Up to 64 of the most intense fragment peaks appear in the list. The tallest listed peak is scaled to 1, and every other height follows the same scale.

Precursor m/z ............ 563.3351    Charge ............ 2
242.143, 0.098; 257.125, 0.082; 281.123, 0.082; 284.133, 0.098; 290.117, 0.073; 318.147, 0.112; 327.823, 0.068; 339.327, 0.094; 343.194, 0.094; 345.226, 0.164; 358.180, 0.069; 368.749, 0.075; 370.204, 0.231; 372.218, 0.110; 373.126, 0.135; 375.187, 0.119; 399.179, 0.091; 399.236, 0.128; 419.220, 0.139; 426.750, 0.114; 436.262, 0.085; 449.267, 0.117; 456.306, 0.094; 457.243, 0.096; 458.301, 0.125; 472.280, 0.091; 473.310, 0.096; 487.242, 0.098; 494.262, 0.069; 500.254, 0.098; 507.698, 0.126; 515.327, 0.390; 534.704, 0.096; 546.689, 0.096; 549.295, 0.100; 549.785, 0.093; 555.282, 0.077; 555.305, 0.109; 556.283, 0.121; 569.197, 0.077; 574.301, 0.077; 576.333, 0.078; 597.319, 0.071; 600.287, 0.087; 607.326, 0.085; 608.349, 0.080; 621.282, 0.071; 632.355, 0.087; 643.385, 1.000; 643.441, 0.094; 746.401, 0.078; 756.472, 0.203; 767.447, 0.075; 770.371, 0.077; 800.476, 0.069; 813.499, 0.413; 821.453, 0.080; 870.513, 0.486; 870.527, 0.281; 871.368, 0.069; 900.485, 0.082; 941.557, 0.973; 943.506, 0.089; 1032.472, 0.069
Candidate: ALAGGLQGLGLR, confident, 99%
Modified residues: none
Formula: C49H88N16O14
Precursor mass error: -9.7 ppm
Bonds covered: 8 of 11
Residues whose order the peaks leave open: A1-L2, G10-R12
Ions assigned: y3 at 345.226; y4 at 458.301; y5 at 515.327; y6 at 643.385; y7 at 756.472; y8 at 813.499; y9 at 870.513; y10 at 941.557; b5 at 370.204; b10-NH3 at 821.453

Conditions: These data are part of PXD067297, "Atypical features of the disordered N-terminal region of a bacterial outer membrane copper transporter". organism=Caulobacter vibrioides NA1000. Proteins were subjected to digestion with trypsin. Data were collected on timsTOF Pro.